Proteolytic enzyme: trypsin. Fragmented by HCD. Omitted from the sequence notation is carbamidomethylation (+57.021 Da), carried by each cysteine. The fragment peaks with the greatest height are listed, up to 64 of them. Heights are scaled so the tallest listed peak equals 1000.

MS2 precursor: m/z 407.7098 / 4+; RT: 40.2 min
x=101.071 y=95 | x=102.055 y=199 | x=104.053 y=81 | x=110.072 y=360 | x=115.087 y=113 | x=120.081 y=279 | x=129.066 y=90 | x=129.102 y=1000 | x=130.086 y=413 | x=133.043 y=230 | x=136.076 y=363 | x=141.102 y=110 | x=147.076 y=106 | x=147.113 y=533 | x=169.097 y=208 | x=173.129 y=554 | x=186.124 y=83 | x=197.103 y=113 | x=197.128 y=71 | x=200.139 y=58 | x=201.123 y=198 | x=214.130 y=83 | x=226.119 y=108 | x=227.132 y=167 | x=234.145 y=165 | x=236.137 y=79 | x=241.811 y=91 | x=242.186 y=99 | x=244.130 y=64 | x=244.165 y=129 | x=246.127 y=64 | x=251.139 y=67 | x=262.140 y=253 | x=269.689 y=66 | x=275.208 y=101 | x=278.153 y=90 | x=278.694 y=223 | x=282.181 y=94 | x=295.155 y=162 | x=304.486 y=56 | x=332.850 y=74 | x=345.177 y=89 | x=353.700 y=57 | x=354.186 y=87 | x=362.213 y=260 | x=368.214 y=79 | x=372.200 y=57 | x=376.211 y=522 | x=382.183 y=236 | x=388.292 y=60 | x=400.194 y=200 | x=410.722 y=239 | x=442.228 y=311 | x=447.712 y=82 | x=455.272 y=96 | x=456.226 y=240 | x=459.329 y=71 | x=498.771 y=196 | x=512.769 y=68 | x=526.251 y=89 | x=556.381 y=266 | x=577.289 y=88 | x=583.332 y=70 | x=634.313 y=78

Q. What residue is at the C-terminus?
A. K (lysine).

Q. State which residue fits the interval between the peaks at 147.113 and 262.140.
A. Delta = 115.027; match: aspartate (D) (residue mass 115.027).

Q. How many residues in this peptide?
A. Its length is 13 residues.

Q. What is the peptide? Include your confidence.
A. GRMRIHCLENVDK
Chance of being right: 0.99

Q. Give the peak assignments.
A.
ion	m/z
imm(E)	102.055
imm(M)	104.053
imm(H)	110.072
y1-H2O	129.102
y1-NH3	130.086
imm(C(cam))	133.043
y1	147.113
b2-NH3	197.103
b2	214.130
y2-H2O	244.130
b4++	251.139
y2	262.140
b7+++	304.486
b6++	376.211
b7-NH3++	447.712
b7++	456.226
b8++	512.769
b9++	577.289
b10++	634.313

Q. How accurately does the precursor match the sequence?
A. m/z (calc) = 407.7093; error = +1.1 ppm.

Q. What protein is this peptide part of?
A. Spectrin beta chain, non-erythrocytic 1 (Sptbn1, Q62261), residues 106 to 118 (other genes whose proteins hold it: 1).